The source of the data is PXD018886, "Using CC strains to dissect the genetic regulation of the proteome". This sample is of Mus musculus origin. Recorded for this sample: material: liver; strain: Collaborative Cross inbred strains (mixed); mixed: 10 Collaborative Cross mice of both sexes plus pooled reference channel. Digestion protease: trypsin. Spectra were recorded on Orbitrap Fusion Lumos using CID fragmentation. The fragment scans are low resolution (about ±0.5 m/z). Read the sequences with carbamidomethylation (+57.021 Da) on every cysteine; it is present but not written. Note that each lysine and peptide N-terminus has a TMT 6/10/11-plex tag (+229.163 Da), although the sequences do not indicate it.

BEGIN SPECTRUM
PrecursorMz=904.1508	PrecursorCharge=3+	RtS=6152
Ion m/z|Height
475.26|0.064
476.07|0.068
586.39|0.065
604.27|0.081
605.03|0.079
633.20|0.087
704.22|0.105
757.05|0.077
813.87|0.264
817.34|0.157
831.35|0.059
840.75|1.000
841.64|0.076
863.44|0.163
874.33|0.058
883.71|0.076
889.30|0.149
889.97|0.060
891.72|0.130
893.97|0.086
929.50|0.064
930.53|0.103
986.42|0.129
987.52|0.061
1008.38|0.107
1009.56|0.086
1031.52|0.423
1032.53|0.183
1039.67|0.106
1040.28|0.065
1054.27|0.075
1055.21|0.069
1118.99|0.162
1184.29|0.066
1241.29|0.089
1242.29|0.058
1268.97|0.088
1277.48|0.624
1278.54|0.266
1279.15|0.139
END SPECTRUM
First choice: GGCEAIVDTGTSLLVGPVEEVK plus a sodium ion in place of a proton (+21.982 Da), site not determined (prob. 0.40); or anything else (prob. 0.60)
Precursor neutral mass: 2709.431 Da
Assignments: 840.75: y14^2, 1031.52: b8, 1032.53: b8 M+1, 1118.99: b20^2, 817.34: b6, 1008.38: y7, 1039.67: y18^2, 704.22: b5, 633.20: b4, 1009.56: y7 M+1, 604.27: y3, 1184.29: y20^2, 586.39: y3-H2O, 475.26: y2, 831.35: y14-H2O^2